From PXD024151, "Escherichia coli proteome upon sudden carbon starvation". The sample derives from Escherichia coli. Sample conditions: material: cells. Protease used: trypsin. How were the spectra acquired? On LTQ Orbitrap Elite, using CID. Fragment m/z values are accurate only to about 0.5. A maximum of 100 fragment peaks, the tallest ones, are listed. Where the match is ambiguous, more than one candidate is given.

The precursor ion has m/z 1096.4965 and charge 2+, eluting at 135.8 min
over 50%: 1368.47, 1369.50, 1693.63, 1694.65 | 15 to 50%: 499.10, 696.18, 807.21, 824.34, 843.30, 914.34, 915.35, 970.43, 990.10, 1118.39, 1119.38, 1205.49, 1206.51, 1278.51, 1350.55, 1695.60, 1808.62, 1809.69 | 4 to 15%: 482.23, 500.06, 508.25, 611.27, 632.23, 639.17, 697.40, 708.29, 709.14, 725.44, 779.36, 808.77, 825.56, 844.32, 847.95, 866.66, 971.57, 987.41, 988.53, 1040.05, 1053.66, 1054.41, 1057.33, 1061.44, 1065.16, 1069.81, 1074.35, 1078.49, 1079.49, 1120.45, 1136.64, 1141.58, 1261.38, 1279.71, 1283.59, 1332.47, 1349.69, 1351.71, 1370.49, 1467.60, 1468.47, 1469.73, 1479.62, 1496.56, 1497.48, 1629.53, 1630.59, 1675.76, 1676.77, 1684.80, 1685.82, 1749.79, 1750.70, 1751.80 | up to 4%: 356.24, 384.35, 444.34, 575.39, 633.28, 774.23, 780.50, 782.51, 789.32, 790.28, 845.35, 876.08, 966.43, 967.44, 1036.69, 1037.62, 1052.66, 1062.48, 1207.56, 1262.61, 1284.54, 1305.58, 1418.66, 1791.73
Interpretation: NVGIDPEVYSGFAFGMGM(ox)ER (0.95)
Modifications: oxidation on M18
Molecular formula: C96H142N24O31S2
Theoretical neutral mass: 2190.9714 Da
Precursor error: +3.2 ppm
Backbone bonds with an ion: 13 of 19
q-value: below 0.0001
Protein: Phenylalanine--tRNA ligase alpha subunit (pheS, P67037)
Species: Escherichia coli
Peaks accounted for: 356.24 is a4 | 482.23 is b5-NH3 | 499.10 is b5 | 500.06 is b5 M+1 | 508.25 is y4 | 639.17 is y5 | 696.18 is y6 | 708.29 is b7-NH3 | 807.21 is b8-NH3 | 824.34 is b8 | 843.30 is y7 | 844.32 is y7 M+1 | 914.34 is y8 | 915.35 is y8 M+1 | 970.43 is b9-NH3 | 971.57 is b9-NH3 M+1 | 987.41 is b9 | 988.53 is b9 M+1 | 990.10 is y18^2 | 1057.33 is b10-NH3 | 1061.44 is y9 | 1062.48 is y9 M+1 | 1074.35 is b10 | 1118.39 is y10 | 1119.38 is y10 M+1 | 1205.49 is y11 | 1206.51 is y11 M+1 | 1278.51 is b12 | 1332.47 is b13-NH3 | 1349.69 is b13 | 1350.55 is y12-H2O | 1351.71 is y12-H2O M+1 | 1368.47 is y12 | 1369.50 is y12 M+1 | 1467.60 is y13 | 1468.47 is y13 M+1 | 1479.62 is b14-NH3 | 1496.56 is b14 | 1497.48 is b14 M+1 | 1684.80 is b16 | 1693.63 is y15 | 1694.65 is y15 M+1 | 1791.73 is y16-NH3 | 1808.62 is y16 | 1809.69 is y16 M+1